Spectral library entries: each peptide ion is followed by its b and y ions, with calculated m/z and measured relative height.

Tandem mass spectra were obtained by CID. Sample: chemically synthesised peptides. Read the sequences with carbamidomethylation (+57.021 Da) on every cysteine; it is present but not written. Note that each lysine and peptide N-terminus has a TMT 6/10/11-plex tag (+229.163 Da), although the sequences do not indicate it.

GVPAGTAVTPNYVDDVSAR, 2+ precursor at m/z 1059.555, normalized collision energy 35
333.1881	2	y3
386.2601	52	b2
432.2565	37	y4
483.3128	4	b3
547.2834	42	y5
554.3500	12	b4
611.3714	7	b5
662.3104	7	y6
668.3306	5	y12++
703.8492	4	y13++
712.4191	22	b6
754.3730	1	y14++
761.3788	7	y7
782.8837	1	y15++
783.4562	28	b7
866.9286	13	y17++
882.5247	44	b8
916.4629	4	y18++
924.4421	5	y8
983.5723	56	b9
1038.4851	7	y9
1135.5378	85	y10
1194.6680	5	b11
1236.5854	44	y11
1335.6539	25	y12
1357.7313	7	b12
1406.6910	23	y13
1456.7998	7	b13
1507.7388	9	y14
1564.7601	15	y15
1571.8267	28	b14
1635.7972	4	y16
1686.8536	26	b15
1732.8501	100	y17
1785.9220	4	b16
1831.9185	2	y18
1872.9541	1	b17
1943.9912	2	b18

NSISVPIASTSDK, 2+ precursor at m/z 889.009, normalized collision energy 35
344.2131	5	b1
376.2757	25	y1
431.2452	11	b2
491.3027	2	y2
544.3292	14	b3
578.3347	3	y3
631.3613	37	b4
679.3824	5	y4
730.4297	43	b5
766.4144	10	y5
827.4824	2	b6
837.4515	13	y6
940.5665	7	b7
950.5356	2	y7
1011.6036	6	b8
1047.5884	100	y8
1098.6356	2	b9
1146.6567	8	y9
1199.6833	1	b10
1233.6888	19	y10
1346.7728	4	y11
1401.7423	17	b12
1433.8049	4	y12

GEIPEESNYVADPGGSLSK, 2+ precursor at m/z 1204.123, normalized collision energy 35
376.2757	2	y1
416.2343	4	b2
463.3078	1	y2
529.3184	7	b3
576.3918	2	y3
663.4238	1	y4
718.8828	1	y12++
720.4453	3	y5
755.4137	3	b5
777.4668	1	y6
874.5195	100	y7
884.4563	4	b6
891.4414	1	y15++
971.4883	2	b7
989.5465	4	y8
1060.5836	4	y9
1085.5312	5	b8
1159.6520	2	y10
1248.5946	3	b9
1322.7153	3	y11
1347.6630	5	b10
1418.7001	5	b11
1523.7903	2	y13
1533.7271	53	b12
1878.9282	5	y16

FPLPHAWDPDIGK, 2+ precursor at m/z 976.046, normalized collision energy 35
376.2757	9	y1
377.2386	10	b1
433.2972	7	y2
474.2914	4	b2
539.8054	4	b7++
546.3813	30	y3
587.3754	18	b3
634.3353	1	y9++
661.4082	1	y4
682.8616	12	y10++
684.4282	1	b4
703.3588	1	b10++
758.4610	100	y5
759.9008	2	b11++
787.9301	21	y12++
821.4871	8	b5
873.4879	8	y6
892.5242	8	b6
1059.5673	10	y7
1078.6035	6	b7
1130.6044	9	y8
1193.6305	67	b8
1267.6632	2	y9
1364.7161	16	y10
1405.7102	12	b10
1518.7943	2	b11
1574.8528	12	y12
1575.8157	7	b12

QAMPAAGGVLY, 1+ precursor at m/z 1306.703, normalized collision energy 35
429.2659	17	b2
560.3064	48	b3
657.3591	4	b4
728.3962	20	b5
747.4036	20	y8
799.4333	29	b6
856.4548	14	b7
878.4440	4	y9
913.4763	29	b8
949.4811	1	y10
1012.5447	87	b9
1125.6288	100	b10

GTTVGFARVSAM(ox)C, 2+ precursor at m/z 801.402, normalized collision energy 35
287.1917	8	b1
326.0839	10	y2
370.1649	2	y6++
388.2393	16	b2
397.1210	3	y3
405.6835	2	y7++
484.1530	3	y4
489.2870	29	b3
507.7284	11	y9++
510.2954	26	b8++
557.2626	2	y10++
559.8296	25	b9++
583.2214	8	y5
588.3555	42	b4
603.3456	20	b10++
607.7864	4	y11++
638.8642	30	b11++
645.3769	18	b5
658.3103	5	y12++
712.3819	100	b12++
739.3226	22	y6
810.3597	5	y7
863.4824	19	b7
957.4281	8	y8
1014.4495	46	y9
1019.5836	9	b8
1113.5179	16	y10
1118.6520	8	b9
1205.6840	8	b10
1214.5657	11	y11
1276.7211	9	b11
1315.6133	5	y12
1423.7565	2	b12